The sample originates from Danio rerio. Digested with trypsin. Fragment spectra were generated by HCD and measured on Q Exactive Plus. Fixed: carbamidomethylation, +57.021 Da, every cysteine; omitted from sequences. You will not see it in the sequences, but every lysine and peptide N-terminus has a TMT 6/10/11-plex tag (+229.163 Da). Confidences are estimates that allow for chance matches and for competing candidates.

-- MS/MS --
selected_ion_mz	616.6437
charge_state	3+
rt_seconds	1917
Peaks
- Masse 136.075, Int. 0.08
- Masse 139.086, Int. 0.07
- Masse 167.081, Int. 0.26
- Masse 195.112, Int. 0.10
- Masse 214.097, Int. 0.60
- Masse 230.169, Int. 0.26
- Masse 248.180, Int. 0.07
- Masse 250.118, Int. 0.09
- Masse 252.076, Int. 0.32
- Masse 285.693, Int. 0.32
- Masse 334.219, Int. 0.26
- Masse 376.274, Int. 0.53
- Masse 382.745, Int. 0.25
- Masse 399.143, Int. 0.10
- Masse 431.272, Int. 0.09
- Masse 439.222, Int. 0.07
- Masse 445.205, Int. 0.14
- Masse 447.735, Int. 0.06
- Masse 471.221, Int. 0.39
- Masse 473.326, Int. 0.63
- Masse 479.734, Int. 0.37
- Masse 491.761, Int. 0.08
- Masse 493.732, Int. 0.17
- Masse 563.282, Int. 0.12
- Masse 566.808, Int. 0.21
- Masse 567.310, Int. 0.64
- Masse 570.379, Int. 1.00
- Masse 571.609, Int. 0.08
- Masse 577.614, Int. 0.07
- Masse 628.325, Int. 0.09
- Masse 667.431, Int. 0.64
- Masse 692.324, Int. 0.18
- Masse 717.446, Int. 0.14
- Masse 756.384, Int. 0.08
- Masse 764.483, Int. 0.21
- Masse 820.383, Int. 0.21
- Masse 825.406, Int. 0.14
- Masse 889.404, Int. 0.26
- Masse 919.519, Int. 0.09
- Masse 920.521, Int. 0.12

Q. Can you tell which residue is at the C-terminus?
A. K (lysine).

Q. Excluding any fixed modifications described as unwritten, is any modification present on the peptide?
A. Yes, list oxidation on M2 and phosphorylation on S5.

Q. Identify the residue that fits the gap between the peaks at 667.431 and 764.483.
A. Here the gap is 97.052, a match for proline (P) with its residue mass of 97.053.

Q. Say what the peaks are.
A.
ion	m/z
y1 +K	376.274
y2 +P	473.326
y3 +P	570.379
y3^2	285.693
y4 +P	667.431
y4^2	334.219
y5 +P	764.483
y5^2	382.745
y6^2 +P	431.272
b2 +WM[+15.9949]	563.282
b3 +E	692.324
b4 +Q	820.383
b3-64	628.325
b4-64	756.384
b5-98	889.404
int(PP)	195.112
tag ion	230.169

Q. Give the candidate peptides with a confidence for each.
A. WM[+15.9949]EQS[+79.9663]PPPPPK 99%

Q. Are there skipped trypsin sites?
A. None were missed.

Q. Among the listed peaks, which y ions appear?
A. y1, y2, y3, y4, y5 and y6.